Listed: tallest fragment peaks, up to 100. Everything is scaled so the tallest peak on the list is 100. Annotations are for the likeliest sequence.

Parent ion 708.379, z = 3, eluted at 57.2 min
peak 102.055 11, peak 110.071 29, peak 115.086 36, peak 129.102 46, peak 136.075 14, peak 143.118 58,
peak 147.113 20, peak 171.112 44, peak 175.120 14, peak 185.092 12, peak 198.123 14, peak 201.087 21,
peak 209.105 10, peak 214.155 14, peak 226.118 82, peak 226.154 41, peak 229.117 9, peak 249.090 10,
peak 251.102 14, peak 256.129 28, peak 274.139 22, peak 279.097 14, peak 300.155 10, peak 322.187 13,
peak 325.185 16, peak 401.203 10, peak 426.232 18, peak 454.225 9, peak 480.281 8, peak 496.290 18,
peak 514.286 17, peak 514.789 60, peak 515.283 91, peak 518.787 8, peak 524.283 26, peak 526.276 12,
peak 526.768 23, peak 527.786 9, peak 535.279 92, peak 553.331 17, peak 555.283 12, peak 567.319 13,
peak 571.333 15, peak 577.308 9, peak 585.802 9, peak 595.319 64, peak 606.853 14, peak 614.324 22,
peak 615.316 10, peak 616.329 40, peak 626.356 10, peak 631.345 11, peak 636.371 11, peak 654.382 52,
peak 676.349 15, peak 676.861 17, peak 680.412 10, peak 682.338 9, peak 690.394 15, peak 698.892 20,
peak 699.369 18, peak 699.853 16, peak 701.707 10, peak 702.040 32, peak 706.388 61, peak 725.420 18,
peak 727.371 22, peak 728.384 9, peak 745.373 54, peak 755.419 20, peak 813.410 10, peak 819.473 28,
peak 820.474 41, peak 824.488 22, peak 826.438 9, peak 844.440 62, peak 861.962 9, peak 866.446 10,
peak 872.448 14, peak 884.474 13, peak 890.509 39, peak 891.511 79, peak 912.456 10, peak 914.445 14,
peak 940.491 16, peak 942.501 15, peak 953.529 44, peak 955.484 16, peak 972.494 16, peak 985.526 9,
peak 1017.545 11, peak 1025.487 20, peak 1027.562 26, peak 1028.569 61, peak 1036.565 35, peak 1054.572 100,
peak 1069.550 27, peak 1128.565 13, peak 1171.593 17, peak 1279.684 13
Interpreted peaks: 515.283 y5, 616.329 y6, 745.373 y7, 844.440 y8, 972.494 y9, 1069.550 y10, 535.279 y10²⁺, 585.802 y11²⁺, 699.853 y13²⁺, 861.962 y16²⁺, 171.112 b2, 300.155 b3, 401.203 b4, 626.356 b6, 725.420 b7, 824.488 b8, 953.529 b9, 1054.572 b10, 527.786 b10²⁺, 1279.684 b12, 1017.545 b19²⁺, 201.087 y2-H2O, 727.371 y7-H2O, 826.438 y8-H2O, 955.484 y9-NH3, 526.276 y10-H2O²⁺, 526.768 y10-NH3²⁺, 1036.565 b10-H2O, 518.787 b10-H2O²⁺, 567.319 b11-H2O²⁺, 631.345 b12-H2O²⁺, 143.118 a2, 325.185 PQV internal, 426.232 TPQV internal, 553.331 PKVVE internal, 654.382 PKVVET internal, 102.055 imm E
Top candidate: AVETPKVVETPQVETPKAEA (prob. 99%)
Calculated monoisotopic mass: 2122.1158 Da
Backbone bonds with an ion: 14 of 19
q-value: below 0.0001
Residues whose order the peaks leave open: A1-V2, P5-K6, P16-E19
Probably mixed in: TTALHAIPSYAIR/2 at m/z 707.40, with 175.120 y1, 274.139 b3, 524.283 b5, 595.319 b6, 706.388 y6, 819.473 y7, 890.509 y8, 1027.562 y9

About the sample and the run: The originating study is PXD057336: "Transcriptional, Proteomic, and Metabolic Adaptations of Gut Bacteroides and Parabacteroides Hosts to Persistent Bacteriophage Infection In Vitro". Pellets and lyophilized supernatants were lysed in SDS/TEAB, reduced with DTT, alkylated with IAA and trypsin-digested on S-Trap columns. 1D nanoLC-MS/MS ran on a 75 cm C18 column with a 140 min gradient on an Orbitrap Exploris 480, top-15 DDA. The peptides come from proteins digested with trypsin. Fragmentation was carried out by HCD, with Orbitrap Exploris 480 as the instrument.